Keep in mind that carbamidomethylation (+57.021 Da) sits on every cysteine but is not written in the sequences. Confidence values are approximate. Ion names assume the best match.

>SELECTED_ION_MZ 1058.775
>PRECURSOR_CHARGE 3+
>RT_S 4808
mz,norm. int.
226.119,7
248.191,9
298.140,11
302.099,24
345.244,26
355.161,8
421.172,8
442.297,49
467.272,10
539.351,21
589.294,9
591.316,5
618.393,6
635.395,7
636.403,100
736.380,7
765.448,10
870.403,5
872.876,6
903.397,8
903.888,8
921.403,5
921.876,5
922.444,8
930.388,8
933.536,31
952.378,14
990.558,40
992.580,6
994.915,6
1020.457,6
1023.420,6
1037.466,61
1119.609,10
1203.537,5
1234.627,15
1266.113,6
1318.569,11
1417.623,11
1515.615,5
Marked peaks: 248.191: y2, 345.244: y3, 442.297: y4, 539.351: y5, 636.403: y6, 765.448: y7, 933.536: y9, 467.272: y9^2+, 990.558: y10, 1119.609: y11, 1234.627: y12, 302.099: b3, 922.444: b8, 1037.466: b9, 1515.615: b13, 1203.537: b11-H3PO4, 1318.569: b12-H3PO4, 1417.623: b13-H3PO4, 226.119: internal GPA, 298.140: internal PAE, 355.161: internal EGPA
Top hit: ADDFPVR(+6)DDPS(ph)DVT(ph)DEDEGPAEPPPPPK(+4)
Est. probability: 99%
Calculated monoisotopic mass: 3173.3037 Da
Explained intensity: 78%
Bond coverage: 14 of 27
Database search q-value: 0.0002
Species: Homo sapiens
Observed mass: 3173.303 Da

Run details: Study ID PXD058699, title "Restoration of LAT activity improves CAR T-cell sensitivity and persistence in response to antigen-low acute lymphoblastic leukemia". Source organism: Homo sapiens. Conditions of this sample: strain: Jurkat (CD22BBz CAR clone) co-incubated with NALM6; material: cells; time: 15 min co-incubation; extract: phosphopeptides (TiO2 and Fe-NTA enrichment); fraction: high pH fraction 6. Proteolysis: trypsin. Recorded with HCD fragmentation (instrument: Q Exactive HF-X).